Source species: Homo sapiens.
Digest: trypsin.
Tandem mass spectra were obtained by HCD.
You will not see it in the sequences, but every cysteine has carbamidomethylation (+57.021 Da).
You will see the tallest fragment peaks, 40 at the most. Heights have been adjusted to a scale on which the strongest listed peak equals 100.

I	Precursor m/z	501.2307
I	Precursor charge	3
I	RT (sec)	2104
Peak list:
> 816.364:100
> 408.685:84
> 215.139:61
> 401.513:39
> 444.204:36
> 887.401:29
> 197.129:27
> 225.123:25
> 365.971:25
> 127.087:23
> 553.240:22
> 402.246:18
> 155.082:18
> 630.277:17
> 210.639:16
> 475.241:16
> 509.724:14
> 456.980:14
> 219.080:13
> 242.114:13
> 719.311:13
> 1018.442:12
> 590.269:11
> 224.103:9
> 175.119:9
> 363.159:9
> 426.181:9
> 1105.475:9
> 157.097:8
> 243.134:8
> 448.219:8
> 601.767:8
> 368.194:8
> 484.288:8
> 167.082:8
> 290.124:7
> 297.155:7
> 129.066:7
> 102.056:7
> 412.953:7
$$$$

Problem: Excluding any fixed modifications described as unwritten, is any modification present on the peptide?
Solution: The answer is no.

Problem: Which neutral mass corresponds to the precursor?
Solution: The m/z less the proton mass (1.00728), all multiplied by 3, is 1500.670 Da.

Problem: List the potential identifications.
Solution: ELGPSMAPEDHYR (confidence 99%)

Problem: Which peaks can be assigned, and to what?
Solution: a1 at 102.056 | internal-GP-CO at 127.087 | internal-GP at 155.082 | y1 at 175.119 | a2 at 215.139 | internal-SM at 219.080 | internal-GPS-H2O at 224.103 | b2-H2O at 225.123 | internal-GPS at 242.114 | b2 at 243.134 | y10³⁺ at 401.513 | y6²⁺ at 408.685 | y7²⁺ at 444.204 | y3 at 475.241 | y8²⁺ at 509.724 | y9²⁺ at 553.240 | y4 at 590.269 | y10²⁺ at 601.767 | y11²⁺ at 630.277 | y5 at 719.311 | y6 at 816.364 | y7 at 887.401 | y8 at 1018.442 | y9 at 1105.475